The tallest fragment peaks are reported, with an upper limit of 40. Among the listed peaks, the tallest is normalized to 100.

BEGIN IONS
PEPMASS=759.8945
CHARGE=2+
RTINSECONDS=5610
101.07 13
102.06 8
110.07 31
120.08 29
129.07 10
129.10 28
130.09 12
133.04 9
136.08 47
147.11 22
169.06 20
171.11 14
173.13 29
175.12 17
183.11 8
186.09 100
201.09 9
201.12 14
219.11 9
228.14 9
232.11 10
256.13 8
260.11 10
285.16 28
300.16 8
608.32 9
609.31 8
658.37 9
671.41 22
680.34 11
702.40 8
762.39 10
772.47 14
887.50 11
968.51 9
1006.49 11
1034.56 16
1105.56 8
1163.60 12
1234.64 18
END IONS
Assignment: GQVAEFDTPSNLLK
Conf.: almost certain
Matched intensity: 59%
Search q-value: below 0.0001
Protein match: ATP-binding cassette glutathione S-conjugate transporter (YCF1, A0A1D8PR42)
Location: 1540-1553
Organism: Candida albicans
Observed mass: 1517.774 Da
Residues whose order the peaks leave open: G1-Q2, P9-L13
Fragment annotation:
101.07	imm Q
102.06	imm E
120.08	imm F
129.10	y1-18
130.09	y1-17
147.11	y1
169.06	b2-17
171.11	int. VA
186.09	b2
201.09	int. AE
228.14	int. QV
285.16	b3
300.16	int. VAE
609.31	y11-17^2+
671.41	y6
772.47	y7
887.50	y8
1034.56	y9
1163.60	y10
1234.64	y11

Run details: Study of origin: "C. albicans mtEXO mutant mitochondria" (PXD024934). Sample from Candida albicans. The sample: material: isolated mitochondria; extract: FASP trypsin digest. Protease used: trypsin. For these measurements the instrument was LTQ Orbitrap Elite and fragmentation was done by HCD.